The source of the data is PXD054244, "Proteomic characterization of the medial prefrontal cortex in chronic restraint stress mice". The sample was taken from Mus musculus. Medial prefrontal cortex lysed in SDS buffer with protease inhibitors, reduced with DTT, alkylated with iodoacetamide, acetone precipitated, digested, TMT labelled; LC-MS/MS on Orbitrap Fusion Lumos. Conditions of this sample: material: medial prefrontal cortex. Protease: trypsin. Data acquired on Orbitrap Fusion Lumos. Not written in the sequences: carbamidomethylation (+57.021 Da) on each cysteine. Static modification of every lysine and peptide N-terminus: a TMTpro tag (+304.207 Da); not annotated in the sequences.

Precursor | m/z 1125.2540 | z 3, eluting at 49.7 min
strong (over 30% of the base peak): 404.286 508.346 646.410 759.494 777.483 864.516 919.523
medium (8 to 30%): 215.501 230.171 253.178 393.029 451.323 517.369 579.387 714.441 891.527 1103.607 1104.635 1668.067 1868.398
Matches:
1) VLELCPSISFQSTGEAGDSVQSPTAGK - 90%
Formula: C133[13C]14H239N33[15N]4O50S
Theoretical neutral mass: 3372.7368 Da
Matched intensity: 83%
Neutral mass: 3372.740 Da
Order taken from the database: P6-S7, I8-Q21, P23-T24
Matched peaks: 451.323 -> y1 | 508.346 -> y2 | 579.387 -> y3 | 777.483 -> y5 | 864.516 -> y6 | 404.286 -> b1 | 517.369 -> b2 | 646.410 -> b3 | 759.494 -> b4 | 919.523 -> b5 | 1103.607 -> b7 | 891.527 -> a5